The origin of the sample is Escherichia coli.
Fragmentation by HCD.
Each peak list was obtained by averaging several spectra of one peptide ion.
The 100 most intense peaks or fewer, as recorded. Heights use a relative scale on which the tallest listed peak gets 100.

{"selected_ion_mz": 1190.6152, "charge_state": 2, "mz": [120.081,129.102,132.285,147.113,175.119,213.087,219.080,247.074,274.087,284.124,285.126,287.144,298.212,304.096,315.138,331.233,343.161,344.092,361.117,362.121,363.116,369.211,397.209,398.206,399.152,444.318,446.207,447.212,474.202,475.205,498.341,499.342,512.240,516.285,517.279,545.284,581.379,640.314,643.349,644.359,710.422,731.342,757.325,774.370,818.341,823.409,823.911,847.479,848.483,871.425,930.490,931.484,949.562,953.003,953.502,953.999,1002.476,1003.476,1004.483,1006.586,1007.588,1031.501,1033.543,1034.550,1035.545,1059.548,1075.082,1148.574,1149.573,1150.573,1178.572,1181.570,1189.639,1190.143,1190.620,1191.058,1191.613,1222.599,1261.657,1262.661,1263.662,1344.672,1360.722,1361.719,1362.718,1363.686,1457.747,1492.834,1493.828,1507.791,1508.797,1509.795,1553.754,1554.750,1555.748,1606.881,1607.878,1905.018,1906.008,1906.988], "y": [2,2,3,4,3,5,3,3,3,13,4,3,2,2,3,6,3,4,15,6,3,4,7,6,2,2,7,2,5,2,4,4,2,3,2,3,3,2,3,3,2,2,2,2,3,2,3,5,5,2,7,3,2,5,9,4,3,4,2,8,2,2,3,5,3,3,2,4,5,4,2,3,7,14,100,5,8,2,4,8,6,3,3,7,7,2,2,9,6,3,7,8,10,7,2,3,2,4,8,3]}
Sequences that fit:
1. AC[Carbamidomethyl]PQFGLNPEFIGPAAITLAHR (confidence 0.90)
Modifications: carbamidomethylation on C2; Chemical formula: C108H166N30O29S; Calculated mass: 2379.2158 Da; Bond coverage: 7 of 21; Protein's organism: Escherichia coli; Order not shown by the fragments: A1-C2, P3-L7, P9-I12, P14-A16, I17-H21
Peaks accounted for: 1190.62 = parent++, 1492.83 = y14, 1906.01 = y18-H2O, 1006.59 = y10, 1493.83 = y14 iso1, 1606.88 = y15, 1906.99 = y18-NH3, 175.12 = y1, 757.33 = b7-NH3, 710.42 = y6, 774.37 = b7, 949.56 = y9, 1007.59 = y10 iso1, 1075.08 = y20++, 120.08 = immonium F, 1607.88 = y15 iso1